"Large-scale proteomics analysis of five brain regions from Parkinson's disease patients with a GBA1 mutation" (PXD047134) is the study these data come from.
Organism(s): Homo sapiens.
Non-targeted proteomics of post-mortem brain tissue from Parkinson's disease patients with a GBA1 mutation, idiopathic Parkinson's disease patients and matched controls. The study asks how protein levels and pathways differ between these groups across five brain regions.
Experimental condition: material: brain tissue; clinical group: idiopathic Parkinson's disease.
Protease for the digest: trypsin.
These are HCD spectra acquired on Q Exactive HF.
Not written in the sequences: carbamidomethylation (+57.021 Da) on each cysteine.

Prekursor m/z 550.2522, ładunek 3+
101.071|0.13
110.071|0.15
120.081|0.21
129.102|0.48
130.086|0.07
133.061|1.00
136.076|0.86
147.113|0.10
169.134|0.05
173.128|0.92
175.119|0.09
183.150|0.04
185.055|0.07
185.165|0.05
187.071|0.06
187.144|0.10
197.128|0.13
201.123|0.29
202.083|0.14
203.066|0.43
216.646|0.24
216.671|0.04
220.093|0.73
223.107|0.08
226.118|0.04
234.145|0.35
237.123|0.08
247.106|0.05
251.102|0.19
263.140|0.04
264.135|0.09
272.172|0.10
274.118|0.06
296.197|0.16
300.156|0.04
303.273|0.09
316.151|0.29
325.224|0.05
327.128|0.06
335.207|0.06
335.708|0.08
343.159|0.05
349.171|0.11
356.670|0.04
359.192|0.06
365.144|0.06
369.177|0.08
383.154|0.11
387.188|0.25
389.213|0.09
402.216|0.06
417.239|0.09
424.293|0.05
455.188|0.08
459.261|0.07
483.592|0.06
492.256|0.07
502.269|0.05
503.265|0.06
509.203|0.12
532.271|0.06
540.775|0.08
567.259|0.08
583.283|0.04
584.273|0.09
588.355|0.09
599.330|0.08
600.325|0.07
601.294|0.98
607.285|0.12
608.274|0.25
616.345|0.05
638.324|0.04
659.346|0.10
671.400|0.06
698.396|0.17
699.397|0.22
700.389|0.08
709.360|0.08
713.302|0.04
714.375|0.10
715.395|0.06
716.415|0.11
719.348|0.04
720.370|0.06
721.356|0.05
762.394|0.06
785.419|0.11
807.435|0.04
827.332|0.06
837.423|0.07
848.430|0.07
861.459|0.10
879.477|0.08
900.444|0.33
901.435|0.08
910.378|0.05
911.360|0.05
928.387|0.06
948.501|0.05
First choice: FNAHGDANTIVCN(deam)SK (confidence 90%)
Formula: C68H105N21O25S | Theoretical neutral mass: 1647.7311 Da | Precursor mass error: +2.2 ppm | Bond coverage: 7 of 14 | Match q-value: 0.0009 | Protein match: Galectin-1 (LGALS1, P09382) | Location: 50-64 | Protein's organism: Homo sapiens
Labelled peaks: 110.071: imm(H), 120.081: imm(F), 129.102: y1-H2O, 130.086: y1-NH3, 147.113: y1, 234.145: y2, 349.171: y3, 509.203: y4, 608.274: y5, 713.302: b7, 721.356: y6, 910.378: b9-H2O, 911.360: b9-NH3, 928.387: b9